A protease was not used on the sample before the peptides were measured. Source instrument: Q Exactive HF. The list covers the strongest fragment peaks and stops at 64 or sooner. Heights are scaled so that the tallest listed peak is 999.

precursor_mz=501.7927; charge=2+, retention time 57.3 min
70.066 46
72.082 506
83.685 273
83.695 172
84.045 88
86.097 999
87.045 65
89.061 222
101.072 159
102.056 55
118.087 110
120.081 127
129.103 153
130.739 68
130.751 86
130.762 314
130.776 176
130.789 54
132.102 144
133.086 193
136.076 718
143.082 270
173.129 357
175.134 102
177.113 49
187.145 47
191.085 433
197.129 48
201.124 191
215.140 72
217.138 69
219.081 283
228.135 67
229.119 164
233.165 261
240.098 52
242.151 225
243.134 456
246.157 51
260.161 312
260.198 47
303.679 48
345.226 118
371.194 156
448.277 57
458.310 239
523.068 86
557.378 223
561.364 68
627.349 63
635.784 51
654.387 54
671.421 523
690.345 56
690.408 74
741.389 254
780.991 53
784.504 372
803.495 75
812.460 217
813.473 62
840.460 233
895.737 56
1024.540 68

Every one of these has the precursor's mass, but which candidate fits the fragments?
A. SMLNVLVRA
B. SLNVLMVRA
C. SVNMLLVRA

A fits best. b and y ions matched: 7 for A, 3 for B and 3 for C.

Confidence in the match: firm, 99%
What each peak is:
| m/z | ion |
|---|---|
| 72.082 | Imm-V |
| 86.097 | Imm-L/I |
| 191.085 | a2 |
| 219.081 | b2 |
| 246.157 | y2 |
| 345.226 | y3 |
| 458.310 | y4 |
| 557.378 | y5 |
| 671.421 | y6 |
| 784.504 | y7 |